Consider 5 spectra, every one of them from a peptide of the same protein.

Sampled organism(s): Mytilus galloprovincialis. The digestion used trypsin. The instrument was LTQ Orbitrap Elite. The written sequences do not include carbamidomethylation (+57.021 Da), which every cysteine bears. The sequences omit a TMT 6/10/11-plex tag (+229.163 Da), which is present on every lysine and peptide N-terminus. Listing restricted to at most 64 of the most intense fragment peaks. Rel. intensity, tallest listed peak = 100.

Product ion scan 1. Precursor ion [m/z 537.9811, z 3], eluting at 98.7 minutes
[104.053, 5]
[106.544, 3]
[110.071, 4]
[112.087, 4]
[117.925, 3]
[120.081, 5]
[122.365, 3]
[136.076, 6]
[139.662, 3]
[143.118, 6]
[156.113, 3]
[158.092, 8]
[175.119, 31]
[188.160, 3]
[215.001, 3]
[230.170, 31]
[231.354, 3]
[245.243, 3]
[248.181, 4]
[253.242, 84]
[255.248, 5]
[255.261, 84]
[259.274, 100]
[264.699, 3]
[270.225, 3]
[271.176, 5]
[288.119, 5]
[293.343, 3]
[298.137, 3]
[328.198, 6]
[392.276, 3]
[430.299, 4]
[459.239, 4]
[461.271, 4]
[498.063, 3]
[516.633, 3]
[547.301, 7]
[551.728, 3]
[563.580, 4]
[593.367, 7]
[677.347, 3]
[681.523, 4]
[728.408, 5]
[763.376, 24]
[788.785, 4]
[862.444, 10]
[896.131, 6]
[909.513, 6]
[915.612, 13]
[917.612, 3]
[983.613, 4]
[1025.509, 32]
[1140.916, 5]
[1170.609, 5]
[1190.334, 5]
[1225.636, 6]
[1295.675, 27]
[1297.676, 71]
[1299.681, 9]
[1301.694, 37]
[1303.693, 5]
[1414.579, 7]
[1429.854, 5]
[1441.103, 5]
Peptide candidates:
1) KYVSEAMGLR (prob. 0.99)
Fragment assignments:
[104.053, 5] (M immonium)
[106.544, 3] (unassigned)
[110.071, 4] (unassigned)
[112.087, 4] (R-NH3 immonium)
[117.925, 3] (unassigned)
[120.081, 5] (unassigned)
[122.365, 3] (unassigned)
[136.076, 6] (Y immonium)
[139.662, 3] (unassigned)
[143.118, 6] (unassigned)
[156.113, 3] (unassigned)
[158.092, 8] (y(1)-NH3)
[175.119, 31] (y(1))
[188.160, 3] (unassigned)
[215.001, 3] (unassigned)
[230.170, 31] (intact tag)
[231.354, 3] (unassigned)
[245.243, 3] (unassigned)
[248.181, 4] (unassigned)
[253.242, 84] (unassigned)
[255.248, 5] (unassigned)
[255.261, 84] (unassigned)
[259.274, 100] (unassigned)
[264.699, 3] (unassigned)
[270.225, 3] (unassigned)
[271.176, 5] (y(2)-NH3)
[288.119, 5] (unassigned)
[293.343, 3] (unassigned)
[298.137, 3] (unassigned)
[328.198, 6] (y(3)-NH3)
[392.276, 3] (unassigned)
[430.299, 4] (unassigned)
[459.239, 4] (y(4)-NH3)
[461.271, 4] (unassigned)
[498.063, 3] (unassigned)
[516.633, 3] (unassigned)
[547.301, 7] (y(5))
[551.728, 3] (unassigned)
[563.580, 4] (unassigned)
[593.367, 7] (unassigned)
[677.347, 3] (unassigned)
[681.523, 4] (unassigned)
[728.408, 5] (unassigned)
[763.376, 24] (y(7))
[788.785, 4] (unassigned)
[862.444, 10] (y(8))
[896.131, 6] (unassigned)
[909.513, 6] (unassigned)
[915.612, 13] (unassigned)
[917.612, 3] (unassigned)
[983.613, 4] (unassigned)
[1025.509, 32] (y(9))
[1140.916, 5] (unassigned)
[1170.609, 5] (unassigned)
[1190.334, 5] (unassigned)
[1225.636, 6] (unassigned)
[1295.675, 27] (unassigned)
[1297.676, 71] (unassigned)
[1299.681, 9] (unassigned)
[1301.694, 37] (unassigned)
[1303.693, 5] (unassigned)
[1414.579, 7] (unassigned)
[1429.854, 5] (unassigned)
[1441.103, 5] (unassigned)

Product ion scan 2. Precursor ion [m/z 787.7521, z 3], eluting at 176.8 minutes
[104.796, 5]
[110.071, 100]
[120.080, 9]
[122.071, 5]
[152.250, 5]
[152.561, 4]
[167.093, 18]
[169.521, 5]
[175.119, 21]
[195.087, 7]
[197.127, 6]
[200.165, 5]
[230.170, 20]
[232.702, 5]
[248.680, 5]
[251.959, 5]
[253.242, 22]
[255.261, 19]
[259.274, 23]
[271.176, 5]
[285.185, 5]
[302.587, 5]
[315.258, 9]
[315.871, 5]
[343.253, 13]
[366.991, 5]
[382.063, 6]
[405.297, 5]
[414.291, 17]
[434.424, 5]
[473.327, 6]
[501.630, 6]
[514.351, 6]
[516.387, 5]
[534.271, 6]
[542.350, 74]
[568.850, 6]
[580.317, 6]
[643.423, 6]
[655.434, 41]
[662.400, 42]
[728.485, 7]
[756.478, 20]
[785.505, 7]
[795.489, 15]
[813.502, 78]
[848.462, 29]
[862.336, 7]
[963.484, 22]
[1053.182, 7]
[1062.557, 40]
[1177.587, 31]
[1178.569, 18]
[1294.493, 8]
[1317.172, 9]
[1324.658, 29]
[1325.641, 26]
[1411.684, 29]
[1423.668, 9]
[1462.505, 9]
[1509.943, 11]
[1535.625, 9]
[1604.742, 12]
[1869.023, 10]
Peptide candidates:
1) IAQITGHSFDVDADNFLLR (prob. 0.99)
Fragment assignments:
[104.796, 5] (unassigned)
[110.071, 100] (H immonium)
[120.080, 9] (F immonium)
[122.071, 5] (unassigned)
[152.250, 5] (unassigned)
[152.561, 4] (unassigned)
[167.093, 18] (internal GH-CO)
[169.521, 5] (unassigned)
[175.119, 21] (y(1))
[195.087, 7] (internal GH)
[197.127, 6] (unassigned)
[200.165, 5] (unassigned)
[230.170, 20] (intact tag)
[232.702, 5] (unassigned)
[248.680, 5] (unassigned)
[251.959, 5] (unassigned)
[253.242, 22] (unassigned)
[255.261, 19] (unassigned)
[259.274, 23] (unassigned)
[271.176, 5] (y(2)-NH3)
[285.185, 5] (unassigned)
[302.587, 5] (unassigned)
[315.258, 9] (a(1))
[315.871, 5] (unassigned)
[343.253, 13] (b(1))
[366.991, 5] (unassigned)
[382.063, 6] (unassigned)
[405.297, 5] (unassigned)
[414.291, 17] (b(2))
[434.424, 5] (unassigned)
[473.327, 6] (unassigned)
[501.630, 6] (unassigned)
[514.351, 6] (a(3))
[516.387, 5] (unassigned)
[534.271, 6] (unassigned)
[542.350, 74] (b(3))
[568.850, 6] (unassigned)
[580.317, 6] (unassigned)
[643.423, 6] (unassigned)
[655.434, 41] (b(4))
[662.400, 42] (y(5))
[728.485, 7] (a(5))
[756.478, 20] (b(5))
[785.505, 7] (a(6))
[795.489, 15] (b(6)-H2O)
[813.502, 78] (b(6))
[848.462, 29] (y(7))
[862.336, 7] (unassigned)
[963.484, 22] (y(8))
[1053.182, 7] (unassigned)
[1062.557, 40] (y(9))
[1177.587, 31] (y(10))
[1178.569, 18] (unassigned)
[1294.493, 8] (unassigned)
[1317.172, 9] (unassigned)
[1324.658, 29] (y(11))
[1325.641, 26] (unassigned)
[1411.684, 29] (y(12))
[1423.668, 9] (unassigned)
[1462.505, 9] (unassigned)
[1509.943, 11] (unassigned)
[1535.625, 9] (unassigned)
[1604.742, 12] (unassigned)
[1869.023, 10] (unassigned)

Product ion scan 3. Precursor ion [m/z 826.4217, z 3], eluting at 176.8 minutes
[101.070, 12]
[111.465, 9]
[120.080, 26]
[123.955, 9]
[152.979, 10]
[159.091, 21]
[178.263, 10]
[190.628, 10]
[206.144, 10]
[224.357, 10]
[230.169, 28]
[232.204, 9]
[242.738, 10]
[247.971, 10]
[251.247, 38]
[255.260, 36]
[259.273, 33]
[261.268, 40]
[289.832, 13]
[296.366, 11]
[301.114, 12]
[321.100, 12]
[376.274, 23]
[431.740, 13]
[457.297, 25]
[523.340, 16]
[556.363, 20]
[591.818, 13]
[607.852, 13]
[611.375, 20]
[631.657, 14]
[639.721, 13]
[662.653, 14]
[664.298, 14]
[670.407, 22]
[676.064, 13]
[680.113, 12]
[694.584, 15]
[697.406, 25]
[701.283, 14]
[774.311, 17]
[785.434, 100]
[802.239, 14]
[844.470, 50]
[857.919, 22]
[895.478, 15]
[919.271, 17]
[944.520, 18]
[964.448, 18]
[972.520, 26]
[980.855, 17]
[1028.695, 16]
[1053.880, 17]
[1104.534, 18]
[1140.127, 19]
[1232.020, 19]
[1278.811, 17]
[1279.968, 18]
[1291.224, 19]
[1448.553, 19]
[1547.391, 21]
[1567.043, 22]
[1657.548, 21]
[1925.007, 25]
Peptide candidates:
1) QVVNDWSGQDFQFSSFK (prob. 0.99)
Fragment assignments:
[101.070, 12] (Q immonium)
[111.465, 9] (unassigned)
[120.080, 26] (F immonium)
[123.955, 9] (unassigned)
[152.979, 10] (unassigned)
[159.091, 21] (W immonium)
[178.263, 10] (unassigned)
[190.628, 10] (unassigned)
[206.144, 10] (unassigned)
[224.357, 10] (unassigned)
[230.169, 28] (intact tag)
[232.204, 9] (unassigned)
[242.738, 10] (unassigned)
[247.971, 10] (unassigned)
[251.247, 38] (unassigned)
[255.260, 36] (unassigned)
[259.273, 33] (unassigned)
[261.268, 40] (unassigned)
[289.832, 13] (unassigned)
[296.366, 11] (unassigned)
[301.114, 12] (internal GQD)
[321.100, 12] (unassigned)
[376.274, 23] (y(1))
[431.740, 13] (unassigned)
[457.297, 25] (b(2))
[523.340, 16] (y(2))
[556.363, 20] (b(3))
[591.818, 13] (unassigned)
[607.852, 13] (unassigned)
[611.375, 20] (unassigned)
[631.657, 14] (unassigned)
[639.721, 13] (unassigned)
[662.653, 14] (unassigned)
[664.298, 14] (unassigned)
[670.407, 22] (b(4))
[676.064, 13] (unassigned)
[680.113, 12] (unassigned)
[694.584, 15] (unassigned)
[697.406, 25] (y(4))
[701.283, 14] (unassigned)
[774.311, 17] (unassigned)
[785.434, 100] (b(5))
[802.239, 14] (unassigned)
[844.470, 50] (y(5))
[857.919, 22] (unassigned)
[895.478, 15] (unassigned)
[919.271, 17] (unassigned)
[944.520, 18] (unassigned)
[964.448, 18] (unassigned)
[972.520, 26] (y(6))
[980.855, 17] (unassigned)
[1028.695, 16] (unassigned)
[1053.880, 17] (unassigned)
[1104.534, 18] (unassigned)
[1140.127, 19] (unassigned)
[1232.020, 19] (unassigned)
[1278.811, 17] (unassigned)
[1279.968, 18] (unassigned)
[1291.224, 19] (unassigned)
[1448.553, 19] (unassigned)
[1547.391, 21] (unassigned)
[1567.043, 22] (unassigned)
[1657.548, 21] (unassigned)
[1925.007, 25] (unassigned)

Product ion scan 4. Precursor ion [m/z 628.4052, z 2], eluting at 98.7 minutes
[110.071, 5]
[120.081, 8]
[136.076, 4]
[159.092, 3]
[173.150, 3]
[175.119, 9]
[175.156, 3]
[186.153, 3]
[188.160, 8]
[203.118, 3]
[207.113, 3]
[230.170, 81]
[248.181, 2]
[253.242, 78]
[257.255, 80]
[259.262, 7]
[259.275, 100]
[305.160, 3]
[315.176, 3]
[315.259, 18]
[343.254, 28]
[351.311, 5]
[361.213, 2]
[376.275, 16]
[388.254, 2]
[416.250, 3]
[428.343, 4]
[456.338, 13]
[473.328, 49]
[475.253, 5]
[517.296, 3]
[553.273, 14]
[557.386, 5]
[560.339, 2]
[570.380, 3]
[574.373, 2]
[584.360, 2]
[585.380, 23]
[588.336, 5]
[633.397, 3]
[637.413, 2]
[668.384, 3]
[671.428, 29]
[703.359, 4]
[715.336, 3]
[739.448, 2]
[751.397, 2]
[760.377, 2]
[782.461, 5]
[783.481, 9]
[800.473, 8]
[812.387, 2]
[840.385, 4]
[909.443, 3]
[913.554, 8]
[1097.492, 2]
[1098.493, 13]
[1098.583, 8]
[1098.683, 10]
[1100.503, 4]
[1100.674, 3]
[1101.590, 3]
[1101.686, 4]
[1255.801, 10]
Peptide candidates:
1) LIEPTPK (prob. 0.99)
Fragment assignments:
[110.071, 5] (unassigned)
[120.081, 8] (unassigned)
[136.076, 4] (unassigned)
[159.092, 3] (unassigned)
[173.150, 3] (unassigned)
[175.119, 9] (unassigned)
[175.156, 3] (unassigned)
[186.153, 3] (unassigned)
[188.160, 8] (unassigned)
[203.118, 3] (unassigned)
[207.113, 3] (unassigned)
[230.170, 81] (intact tag)
[248.181, 2] (unassigned)
[253.242, 78] (unassigned)
[257.255, 80] (unassigned)
[259.262, 7] (unassigned)
[259.275, 100] (unassigned)
[305.160, 3] (unassigned)
[315.176, 3] (unassigned)
[315.259, 18] (a(1))
[343.254, 28] (b(1))
[351.311, 5] (unassigned)
[361.213, 2] (unassigned)
[376.275, 16] (y(1))
[388.254, 2] (unassigned)
[416.250, 3] (unassigned)
[428.343, 4] (a(2))
[456.338, 13] (b(2))
[473.328, 49] (y(2))
[475.253, 5] (unassigned)
[517.296, 3] (unassigned)
[553.273, 14] (unassigned)
[557.386, 5] (a(3))
[560.339, 2] (unassigned)
[570.380, 3] (unassigned)
[574.373, 2] (y(3))
[584.360, 2] (unassigned)
[585.380, 23] (b(3))
[588.336, 5] (unassigned)
[633.397, 3] (unassigned)
[637.413, 2] (unassigned)
[668.384, 3] (unassigned)
[671.428, 29] (y(4))
[703.359, 4] (unassigned)
[715.336, 3] (unassigned)
[739.448, 2] (unassigned)
[751.397, 2] (unassigned)
[760.377, 2] (unassigned)
[782.461, 5] (y(5)-H2O)
[783.481, 9] (b(5))
[800.473, 8] (y(5))
[812.387, 2] (unassigned)
[840.385, 4] (unassigned)
[909.443, 3] (unassigned)
[913.554, 8] (y(6))
[1097.492, 2] (unassigned)
[1098.493, 13] (unassigned)
[1098.583, 8] (unassigned)
[1098.683, 10] (unassigned)
[1100.503, 4] (unassigned)
[1100.674, 3] (unassigned)
[1101.590, 3] (unassigned)
[1101.686, 4] (unassigned)
[1255.801, 10] (parent)

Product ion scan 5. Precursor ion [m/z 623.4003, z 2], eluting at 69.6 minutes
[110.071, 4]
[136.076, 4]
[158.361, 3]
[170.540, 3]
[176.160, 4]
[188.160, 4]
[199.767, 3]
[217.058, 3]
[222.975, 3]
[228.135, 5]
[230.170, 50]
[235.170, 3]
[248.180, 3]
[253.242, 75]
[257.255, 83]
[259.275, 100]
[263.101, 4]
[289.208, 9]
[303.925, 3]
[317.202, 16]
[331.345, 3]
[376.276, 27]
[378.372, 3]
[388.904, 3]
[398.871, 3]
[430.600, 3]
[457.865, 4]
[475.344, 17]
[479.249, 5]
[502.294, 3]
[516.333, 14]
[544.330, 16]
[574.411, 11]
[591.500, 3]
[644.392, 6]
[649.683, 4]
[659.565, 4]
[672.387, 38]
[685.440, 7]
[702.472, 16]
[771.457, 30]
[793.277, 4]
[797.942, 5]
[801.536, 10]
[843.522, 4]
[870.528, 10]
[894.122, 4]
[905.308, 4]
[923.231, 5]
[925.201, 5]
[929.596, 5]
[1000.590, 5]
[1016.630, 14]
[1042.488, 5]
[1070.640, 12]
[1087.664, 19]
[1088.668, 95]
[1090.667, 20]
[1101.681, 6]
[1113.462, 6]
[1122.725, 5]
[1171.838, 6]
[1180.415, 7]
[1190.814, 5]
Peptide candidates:
1) SQVQVVK (prob. 0.99)
Fragment assignments:
[110.071, 4] (unassigned)
[136.076, 4] (unassigned)
[158.361, 3] (unassigned)
[170.540, 3] (unassigned)
[176.160, 4] (unassigned)
[188.160, 4] (unassigned)
[199.767, 3] (unassigned)
[217.058, 3] (unassigned)
[222.975, 3] (unassigned)
[228.135, 5] (unassigned)
[230.170, 50] (intact tag)
[235.170, 3] (unassigned)
[248.180, 3] (unassigned)
[253.242, 75] (unassigned)
[257.255, 83] (unassigned)
[259.275, 100] (unassigned)
[263.101, 4] (unassigned)
[289.208, 9] (a(1))
[303.925, 3] (unassigned)
[317.202, 16] (b(1))
[331.345, 3] (unassigned)
[376.276, 27] (y(1))
[378.372, 3] (unassigned)
[388.904, 3] (unassigned)
[398.871, 3] (unassigned)
[430.600, 3] (unassigned)
[457.865, 4] (unassigned)
[475.344, 17] (y(2))
[479.249, 5] (unassigned)
[502.294, 3] (unassigned)
[516.333, 14] (a(3))
[544.330, 16] (b(3))
[574.411, 11] (y(3))
[591.500, 3] (unassigned)
[644.392, 6] (a(4))
[649.683, 4] (unassigned)
[659.565, 4] (unassigned)
[672.387, 38] (b(4))
[685.440, 7] (y(4)-NH3)
[702.472, 16] (y(4))
[771.457, 30] (b(5))
[793.277, 4] (unassigned)
[797.942, 5] (unassigned)
[801.536, 10] (y(5))
[843.522, 4] (unassigned)
[870.528, 10] (b(6))
[894.122, 4] (unassigned)
[905.308, 4] (unassigned)
[923.231, 5] (unassigned)
[925.201, 5] (unassigned)
[929.596, 5] (y(6))
[1000.590, 5] (unassigned)
[1016.630, 14] (unassigned)
[1042.488, 5] (unassigned)
[1070.640, 12] (unassigned)
[1087.664, 19] (unassigned)
[1088.668, 95] (unassigned)
[1090.667, 20] (unassigned)
[1101.681, 6] (unassigned)
[1113.462, 6] (unassigned)
[1122.725, 5] (unassigned)
[1171.838, 6] (unassigned)
[1180.415, 7] (unassigned)
[1190.814, 5] (unassigned)

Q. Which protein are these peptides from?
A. Dynein heavy chain, axonemal (MGAL_10B085544, A0A8B6FT09).